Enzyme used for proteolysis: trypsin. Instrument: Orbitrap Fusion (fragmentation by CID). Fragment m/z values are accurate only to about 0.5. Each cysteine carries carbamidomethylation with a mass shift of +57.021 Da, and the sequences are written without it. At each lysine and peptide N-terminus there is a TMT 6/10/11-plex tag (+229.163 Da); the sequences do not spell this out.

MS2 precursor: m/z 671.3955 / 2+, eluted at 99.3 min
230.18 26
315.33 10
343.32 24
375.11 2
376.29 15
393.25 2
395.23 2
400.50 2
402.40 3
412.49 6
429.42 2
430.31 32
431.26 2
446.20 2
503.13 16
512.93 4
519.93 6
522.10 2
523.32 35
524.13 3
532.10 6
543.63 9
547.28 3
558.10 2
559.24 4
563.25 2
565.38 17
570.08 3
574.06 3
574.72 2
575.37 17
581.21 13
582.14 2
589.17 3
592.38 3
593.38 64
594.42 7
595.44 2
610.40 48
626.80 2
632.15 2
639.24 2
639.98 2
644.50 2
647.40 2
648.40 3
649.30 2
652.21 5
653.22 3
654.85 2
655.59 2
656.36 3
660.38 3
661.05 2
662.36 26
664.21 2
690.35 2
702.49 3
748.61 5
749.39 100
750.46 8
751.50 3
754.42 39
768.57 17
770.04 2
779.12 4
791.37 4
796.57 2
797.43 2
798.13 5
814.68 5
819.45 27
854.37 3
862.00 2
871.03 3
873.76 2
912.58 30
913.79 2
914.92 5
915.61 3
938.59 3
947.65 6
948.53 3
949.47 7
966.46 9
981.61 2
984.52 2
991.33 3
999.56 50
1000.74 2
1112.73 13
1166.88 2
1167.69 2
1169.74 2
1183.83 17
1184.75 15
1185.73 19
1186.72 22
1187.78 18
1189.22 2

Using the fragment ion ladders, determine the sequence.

The precursor appears at m/z 671.3955 with charge 2+; its neutral mass is 1340.776 Da.

Here is the y series, read from the C-terminus and starting from water plus a proton (19.018):
y1 376.29: +357.27 = K(+229.16)
y2 523.32: +147.03 = F
y4 749.39: +226.07 = a gap that may be E + P, or L/I + L/I (this step gives no order)
y5 912.58: +163.19 = Y
y6 999.56: +86.98 = S
Interval from the last y ion to the full peptide (MH+): 342.22 = L/I with the terminal +229.16

b ladder, starting at 1.007 for a proton, read from the N-terminus:
b1 343.32: +342.31 = L/I with the terminal +229.16
b2 430.31: +86.99 = S
b3 593.38: +163.07 = Y
b5 819.45: +226.07 = a gap that may be E + P, or L/I + L/I (this step gives no order)
b6 966.46: +147.01 = F
From the last b ion to the whole peptide (MH+, less water): 357.31 = K(+229.16)

So far the sequence reads LSY[226.07 Da]FK, with masses in place of the unread parts. I and L are not distinguished.

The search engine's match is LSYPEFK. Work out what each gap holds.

PE accounts for the 226.07 gap (calc. 226.095).
Its calculated mass is 1340.775 Da, and the precursor gives 1340.776.

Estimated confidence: secure, 99%
Annotated peaks:
- y1, 376.29
- y2, 523.32
- y4, 749.39
- y5, 912.58
- y6, 999.56
- b1, 343.32
- b2, 430.31
- b3, 593.38
- b5, 819.45
- b6, 966.46
- y6-H2O, 981.61
- b3-H2O, 575.37
- a1, 315.33
- a2, 402.40
- a3, 565.38
- a6, 938.59
- parent-H2O^2, 662.36
- b2 13C, 431.26
- y2 13C, 524.13
- b3 13C, 594.42
- y4 13C, 750.46
- y6 13C, 1000.74